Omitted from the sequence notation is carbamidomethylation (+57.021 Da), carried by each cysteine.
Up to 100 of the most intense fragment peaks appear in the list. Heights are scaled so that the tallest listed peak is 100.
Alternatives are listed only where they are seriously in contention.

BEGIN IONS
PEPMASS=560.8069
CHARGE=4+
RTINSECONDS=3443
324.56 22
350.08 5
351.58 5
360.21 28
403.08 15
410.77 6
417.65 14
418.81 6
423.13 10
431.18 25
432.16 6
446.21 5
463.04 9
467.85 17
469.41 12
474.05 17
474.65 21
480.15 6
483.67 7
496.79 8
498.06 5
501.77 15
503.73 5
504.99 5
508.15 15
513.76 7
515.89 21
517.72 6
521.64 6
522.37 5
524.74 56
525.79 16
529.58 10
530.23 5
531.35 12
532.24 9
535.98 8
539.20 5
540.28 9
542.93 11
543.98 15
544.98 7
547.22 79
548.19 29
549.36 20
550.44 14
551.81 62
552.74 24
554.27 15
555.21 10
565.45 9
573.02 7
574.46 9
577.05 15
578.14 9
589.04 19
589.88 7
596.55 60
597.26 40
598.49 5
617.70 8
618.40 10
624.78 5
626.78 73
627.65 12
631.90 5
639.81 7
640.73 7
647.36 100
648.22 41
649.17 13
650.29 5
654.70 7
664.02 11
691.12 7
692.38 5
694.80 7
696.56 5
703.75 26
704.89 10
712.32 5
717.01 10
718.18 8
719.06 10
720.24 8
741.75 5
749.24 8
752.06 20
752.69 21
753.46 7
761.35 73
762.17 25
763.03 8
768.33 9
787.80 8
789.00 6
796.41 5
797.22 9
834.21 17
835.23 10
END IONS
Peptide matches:
1. HLVLNAADLTVDSASVSFKPR, 99%
Formula: C99H162N28O31
Bond coverage: 8 of 20
Measured neutral mass: 2239.198 Da
Order not shown by the fragments: H1-V3, N5-A7, D12-S17, F18-R21
Ion assignments: 350.08 b3+ | 360.21 b7++ | 463.04 b4+ | 524.74 b10++ | 547.22 y4+ | 548.19 y4+ M+1 | 574.46 b11++ | 596.55 y11++ | 647.36 y12++ | 703.75 y13++ | 761.35 y14++ | 834.21 b8+ | 835.23 b8+ M+1

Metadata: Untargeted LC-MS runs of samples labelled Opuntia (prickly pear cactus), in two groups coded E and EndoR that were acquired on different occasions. Proteins were proteolysed with trypsin. MS2 fragmentation method: CID. MS2 resolution: low (0.5 m/z tolerance).